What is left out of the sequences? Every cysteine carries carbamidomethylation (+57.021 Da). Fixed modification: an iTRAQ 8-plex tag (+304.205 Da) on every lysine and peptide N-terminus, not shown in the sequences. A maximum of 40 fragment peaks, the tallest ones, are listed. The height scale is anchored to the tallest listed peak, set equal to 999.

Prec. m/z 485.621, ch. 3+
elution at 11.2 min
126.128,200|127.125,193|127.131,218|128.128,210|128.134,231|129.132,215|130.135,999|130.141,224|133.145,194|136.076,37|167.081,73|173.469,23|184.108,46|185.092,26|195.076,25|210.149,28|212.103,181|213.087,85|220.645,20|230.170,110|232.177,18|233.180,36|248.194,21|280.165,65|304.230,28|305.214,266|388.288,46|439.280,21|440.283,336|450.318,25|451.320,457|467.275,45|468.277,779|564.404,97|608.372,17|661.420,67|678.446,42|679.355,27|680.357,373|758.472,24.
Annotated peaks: 451.320 -> y1 +K, 564.404 -> y2 +I, 678.446 -> y3 +N, 468.277 -> b1 +Y, 680.357 -> b3 +PD, 661.420 -> y3-NH3, 758.472 -> y4-NH3, 440.283 -> a1, 136.076 -> imm. Y, 305.214 -> intact tag
Potential peptides: {"YPDPNIK": "confident"}
Mods: only the fixed ones | Elemental formula: C53[13C]14H107N15[15N]2O18 | Theoretical neutral mass: 1453.8390 Da | Cleavages seen: 5 of 6 | Source protein: Small ribosomal subunit protein eS4B (RPS4B, P0CX36) | Taxon: Saccharomyces cerevisiae | Observed mass: 1453.841 Da

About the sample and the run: Species sampled: Saccharomyces cerevisiae. Digestion protease: trypsin. Ions fragmented via HCD.